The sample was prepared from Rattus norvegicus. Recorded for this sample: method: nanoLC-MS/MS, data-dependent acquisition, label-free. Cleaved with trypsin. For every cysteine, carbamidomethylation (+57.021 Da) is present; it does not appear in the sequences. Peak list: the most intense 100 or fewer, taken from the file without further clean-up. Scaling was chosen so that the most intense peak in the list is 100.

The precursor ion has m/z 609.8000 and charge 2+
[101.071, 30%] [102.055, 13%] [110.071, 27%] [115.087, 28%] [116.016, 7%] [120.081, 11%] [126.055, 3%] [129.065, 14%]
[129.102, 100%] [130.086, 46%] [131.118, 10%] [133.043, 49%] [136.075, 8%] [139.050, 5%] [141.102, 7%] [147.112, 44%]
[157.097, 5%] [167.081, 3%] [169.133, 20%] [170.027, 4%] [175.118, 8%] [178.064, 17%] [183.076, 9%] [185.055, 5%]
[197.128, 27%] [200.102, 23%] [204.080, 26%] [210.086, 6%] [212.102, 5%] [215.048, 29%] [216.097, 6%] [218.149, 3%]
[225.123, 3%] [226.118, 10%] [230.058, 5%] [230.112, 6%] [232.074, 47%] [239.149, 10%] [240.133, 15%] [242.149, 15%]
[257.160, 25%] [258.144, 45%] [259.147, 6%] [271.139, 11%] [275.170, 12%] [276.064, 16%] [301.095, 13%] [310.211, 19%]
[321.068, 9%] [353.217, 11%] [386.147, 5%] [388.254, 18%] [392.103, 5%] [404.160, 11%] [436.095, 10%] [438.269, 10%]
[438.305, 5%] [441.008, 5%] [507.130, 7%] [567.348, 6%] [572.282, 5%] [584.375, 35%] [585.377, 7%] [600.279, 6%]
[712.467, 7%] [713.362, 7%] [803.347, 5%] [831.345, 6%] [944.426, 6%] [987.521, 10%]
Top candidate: ACCDKPVLQK, probability 99%
Modifications: only the fixed ones
Theoretical neutral mass: 1217.5897 Da
Explained intensity: 57%
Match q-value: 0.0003
From protein: Albumin (Alb, P02770)
Position in protein: 301-310
Species: Rattus norvegicus
Peak assignments: [(147.112, "y1"), (275.170, "y2"), (388.254, "y3"), (584.375, "y5"), (712.467, "y6"), (987.521, "y8"), (232.074, "b2"), (392.103, "b3"), (507.130, "b4"), (831.345, "b7"), (944.426, "b8"), (129.102, "y1-18"), (130.086, "y1-17"), (257.160, "y2-18"), (258.144, "y2-17"), (567.348, "y5-17"), (204.080, "a2"), (803.347, "a7"), (310.211, "internal PVL"), (404.160, "internal CDK"), (436.095, "internal CCD"), (438.269, "internal PVLQ"), (438.305, "internal KPVL"), (101.071, "imm Q"), (133.043, "imm C(cam)"), (259.147, "y2-17+i"), (585.377, "y5+i")]